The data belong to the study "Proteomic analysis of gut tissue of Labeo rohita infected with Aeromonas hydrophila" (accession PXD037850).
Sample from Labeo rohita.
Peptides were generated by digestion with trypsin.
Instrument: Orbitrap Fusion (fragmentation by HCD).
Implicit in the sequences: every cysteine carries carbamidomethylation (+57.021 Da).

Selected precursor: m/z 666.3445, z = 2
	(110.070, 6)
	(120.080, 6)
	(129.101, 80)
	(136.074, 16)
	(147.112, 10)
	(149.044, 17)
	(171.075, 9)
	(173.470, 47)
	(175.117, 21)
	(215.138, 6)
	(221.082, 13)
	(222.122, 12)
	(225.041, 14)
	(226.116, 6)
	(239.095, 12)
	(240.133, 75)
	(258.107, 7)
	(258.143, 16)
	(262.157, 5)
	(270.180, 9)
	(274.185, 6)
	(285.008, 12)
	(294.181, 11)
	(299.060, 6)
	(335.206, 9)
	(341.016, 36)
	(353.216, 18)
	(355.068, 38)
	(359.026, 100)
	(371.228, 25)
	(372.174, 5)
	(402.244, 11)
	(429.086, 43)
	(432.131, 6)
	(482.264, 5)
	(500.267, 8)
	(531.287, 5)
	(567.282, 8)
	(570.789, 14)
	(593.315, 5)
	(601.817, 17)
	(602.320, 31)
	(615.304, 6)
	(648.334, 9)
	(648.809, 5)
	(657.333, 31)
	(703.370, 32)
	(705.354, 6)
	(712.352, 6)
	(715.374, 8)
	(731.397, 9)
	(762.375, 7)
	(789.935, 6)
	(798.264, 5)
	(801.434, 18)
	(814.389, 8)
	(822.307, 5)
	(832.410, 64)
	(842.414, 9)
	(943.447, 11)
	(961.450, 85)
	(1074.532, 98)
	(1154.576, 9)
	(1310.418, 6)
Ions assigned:
175.12	y1
402.24	y3
531.29	y4
602.32	y5
703.37	y6
832.41	y7
961.45	y8
1074.53	y9
601.82	y10^2+
258.14	b2
371.23	b3
500.27	b4
943.45	y8-H2O
240.13	b2-H2O
353.22	b3-H2O
712.35	b6-H2O
657.33	p-H2O^2+
372.17	internal LEE
Peptide call: EKLEETAENLR
Chance of being right: 99%
Mods: none; Molecular formula: C55H94N16O22; Calculated mass: 1330.6729 Da; Precursor mass error: +1.2 ppm; Explained intensity: 45%; Cleavages seen: 9 of 10; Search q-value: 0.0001; Measured neutral mass: 1330.674 Da; Residues whose order the peaks leave open: N9-L10